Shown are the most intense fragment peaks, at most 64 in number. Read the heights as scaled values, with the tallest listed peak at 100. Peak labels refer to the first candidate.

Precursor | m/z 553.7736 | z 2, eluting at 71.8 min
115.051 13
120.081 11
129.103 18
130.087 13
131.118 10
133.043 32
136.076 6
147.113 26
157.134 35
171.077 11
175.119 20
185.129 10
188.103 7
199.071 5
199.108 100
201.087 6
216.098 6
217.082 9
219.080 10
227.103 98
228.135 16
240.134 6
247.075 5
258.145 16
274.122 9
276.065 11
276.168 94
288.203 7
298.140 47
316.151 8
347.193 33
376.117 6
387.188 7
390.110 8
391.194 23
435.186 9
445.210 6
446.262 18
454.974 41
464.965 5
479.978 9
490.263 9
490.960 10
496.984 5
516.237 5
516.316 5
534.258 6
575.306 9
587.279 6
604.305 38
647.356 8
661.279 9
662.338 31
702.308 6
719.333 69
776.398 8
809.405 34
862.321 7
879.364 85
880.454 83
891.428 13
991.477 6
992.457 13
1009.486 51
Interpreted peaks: 147.11 [y1 +K], 347.19 [y3 +AE], 446.26 [y4 +V], 575.31 [y5 +E], 662.34 [y6 +S], 809.41 [y7 +F], 1009.49 [y9 +EA], 227.10 [b2 +PE], 298.14 [b3 +A], 445.21 [b4 +F], 661.28 [b6 +SE], 129.10 [y1-H2O], 130.09 [y1-NH3], 258.15 [y2-H2O], 991.48 [y9-H2O], 992.46 [y9-NH3], 199.11 [a2], 199.07 [int SE-H2O], 201.09 [int EA], 217.08 [int SE], 316.15 [int SEV], 387.19 [int SEVA], 435.19 [int EAFS], 120.08 [immonium F]
Peptide: PEAFSEVAEK
Reliability: 99%
Modifications: none
Molecular formula: C49H75N11O18
Calculated monoisotopic mass: 1105.5292 Da
Mass error: +3.2 ppm
Share of listed intensity explained: 43%
Species: Homo sapiens
Order not shown by the fragments: A8-E9

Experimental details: Organism(s): Homo sapiens. Sample details: strain: HEK293T; material: cells; method: Q Exactive, data-dependent MS/MS. Fragmented by HCD.